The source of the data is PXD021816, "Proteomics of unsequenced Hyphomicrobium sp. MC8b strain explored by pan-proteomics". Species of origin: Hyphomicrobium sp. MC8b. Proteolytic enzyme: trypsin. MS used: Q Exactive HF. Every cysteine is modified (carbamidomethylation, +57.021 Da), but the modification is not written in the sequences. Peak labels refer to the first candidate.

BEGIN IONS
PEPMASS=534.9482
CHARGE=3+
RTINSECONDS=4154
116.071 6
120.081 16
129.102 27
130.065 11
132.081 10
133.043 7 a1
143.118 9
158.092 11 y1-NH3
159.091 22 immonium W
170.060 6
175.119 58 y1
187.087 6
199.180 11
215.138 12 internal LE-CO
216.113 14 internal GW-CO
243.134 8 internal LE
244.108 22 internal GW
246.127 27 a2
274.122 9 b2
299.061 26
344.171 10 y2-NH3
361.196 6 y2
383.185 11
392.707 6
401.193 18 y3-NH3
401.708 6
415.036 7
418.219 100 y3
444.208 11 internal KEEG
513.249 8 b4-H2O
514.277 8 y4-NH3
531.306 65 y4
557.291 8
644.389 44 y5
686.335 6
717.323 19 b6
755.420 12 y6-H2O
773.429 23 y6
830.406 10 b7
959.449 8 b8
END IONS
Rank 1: CLKEEGLELIGWR [99%]
Modified residues: only the fixed ones | Precursor mass error: -0.5 ppm | Matched intensity: 75% | Source protein: Glutamate synthase [NADPH] large chain (SAMN04488557_0569, A0A1I7MWJ5) | Protein positions: 129-141 | Neutral mass: 1601.823 Da